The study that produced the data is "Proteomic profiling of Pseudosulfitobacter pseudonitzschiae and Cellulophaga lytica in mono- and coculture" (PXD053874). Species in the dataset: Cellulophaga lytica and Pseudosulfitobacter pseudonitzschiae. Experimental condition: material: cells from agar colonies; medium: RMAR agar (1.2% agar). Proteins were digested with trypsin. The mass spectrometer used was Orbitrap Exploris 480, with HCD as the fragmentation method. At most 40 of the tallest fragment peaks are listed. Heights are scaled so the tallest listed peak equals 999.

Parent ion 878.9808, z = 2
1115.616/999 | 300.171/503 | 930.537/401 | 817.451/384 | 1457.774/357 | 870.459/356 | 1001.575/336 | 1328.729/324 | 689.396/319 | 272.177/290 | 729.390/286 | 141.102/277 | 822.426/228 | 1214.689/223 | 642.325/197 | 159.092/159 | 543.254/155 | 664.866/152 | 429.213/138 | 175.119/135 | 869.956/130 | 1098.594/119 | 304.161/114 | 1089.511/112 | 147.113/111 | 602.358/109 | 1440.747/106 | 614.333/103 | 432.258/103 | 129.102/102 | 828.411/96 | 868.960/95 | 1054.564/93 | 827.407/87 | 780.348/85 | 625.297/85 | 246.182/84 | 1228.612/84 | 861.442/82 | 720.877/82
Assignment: LWENVNALQSGLKER
ID confidence: good, 90%
Monoisotopic mass: 1755.9268 Da
Intensity explained: 84%
Bonds covered: 13 of 14
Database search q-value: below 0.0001
Protein: 8-amino-7-oxononanoate synthase (Celly_2722, F0RAH6)
Location: 307-321
Measured neutral mass: 1755.947 Da
Ions assigned:
  159.092 immonium W
  175.119 y1
  272.177 a2
  300.171 b2
  304.161 y2
  429.213 b3
  432.258 y3
  543.254 b4
  602.358 y5
  614.333 a5
  625.297 b5-NH3
  642.325 b5
  664.866 y12(2+)
  689.396 y6
  720.877 y13-NH3(2+)
  729.390 y13(2+)
  817.451 y7
  822.426 y14(2+)
  827.407 b7
  870.459 parent-NH3(2+)
  930.537 y8
  1001.575 y9
  1098.594 y10-NH3
  1115.616 y10
  1214.689 y11
  1328.729 y12
  1440.747 y13-NH3
  1457.774 y13